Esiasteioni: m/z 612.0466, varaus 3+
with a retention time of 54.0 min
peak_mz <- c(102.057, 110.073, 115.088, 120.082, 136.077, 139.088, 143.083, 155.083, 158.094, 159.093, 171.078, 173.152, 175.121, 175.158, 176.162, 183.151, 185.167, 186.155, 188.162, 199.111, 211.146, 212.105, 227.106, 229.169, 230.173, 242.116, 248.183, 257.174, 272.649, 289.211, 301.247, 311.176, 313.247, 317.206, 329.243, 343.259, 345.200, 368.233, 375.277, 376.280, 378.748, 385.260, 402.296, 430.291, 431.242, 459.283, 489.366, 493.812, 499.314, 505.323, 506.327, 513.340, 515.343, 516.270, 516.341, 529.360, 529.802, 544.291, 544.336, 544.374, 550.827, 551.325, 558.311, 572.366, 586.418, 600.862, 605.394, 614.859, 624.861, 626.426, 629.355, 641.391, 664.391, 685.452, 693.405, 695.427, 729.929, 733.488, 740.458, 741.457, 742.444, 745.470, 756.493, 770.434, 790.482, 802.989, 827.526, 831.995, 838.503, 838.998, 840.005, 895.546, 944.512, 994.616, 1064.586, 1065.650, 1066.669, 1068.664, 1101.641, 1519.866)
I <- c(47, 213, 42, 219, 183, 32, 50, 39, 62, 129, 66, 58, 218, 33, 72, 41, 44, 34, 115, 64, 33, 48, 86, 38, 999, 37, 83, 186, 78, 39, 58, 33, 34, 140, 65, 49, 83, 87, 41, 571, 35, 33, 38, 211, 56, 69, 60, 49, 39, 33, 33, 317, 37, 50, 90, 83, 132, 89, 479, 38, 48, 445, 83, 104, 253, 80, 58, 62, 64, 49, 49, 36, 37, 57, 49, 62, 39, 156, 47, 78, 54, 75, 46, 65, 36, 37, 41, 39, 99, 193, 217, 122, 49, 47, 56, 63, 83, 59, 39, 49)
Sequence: [+229.1629]-DGNLK[+229.1629]DFPIK[+229.1629] - 99%
Modified residues: a TMT 6/10/11-plex tag on the N-terminus, a TMT 6/10/11-plex tag on K5 and a TMT 6/10/11-plex tag on K10
Chemical formula: C76[13C]12H143N16[15N]3O22
Calculated mass: 1833.0969 Da
Bond coverage: 8 of 9
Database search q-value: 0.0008
Measured neutral mass: 1833.118 Da
Residues the ladder does not order: G2-N3
Identified fragments:
- 120.082: F immonium
- 230.173: whole tag
- 317.206: a1
- 345.200: b1
- 376.280: y1
- 489.366: y2
- 493.812: b5(2+)
- 516.270: b3
- 551.325: b6(2+)
- 586.418: y3
- 624.861: b7(2+)
- 629.355: b4
- 729.929: b9(2+)
- 733.488: y4
- 745.470: y9(2+)
- 1101.641: b6
Probably mixed in: [+229.1629]-VTVPNVPIR (2+), giving y1 175.121, y3 385.260, b2 430.291, b3 529.360, y6 695.427, b5 740.458, y8 895.546

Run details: Skin proteins extracted, FASP trypsin digestion, TMT 10-plex labelling, basic pH reversed-phase stage-tip fractionation into 12 fractions, LC-MS/MS on Q Exactive. Recorded for this sample: organism: Mus musculus; material: skin; treatment: vehicle (propylene glycol, ethanol, water); time: 1 week; fraction: 4. The peptides come from proteins digested with trypsin. For these measurements the instrument was Q Exactive and fragmentation was done by HCD.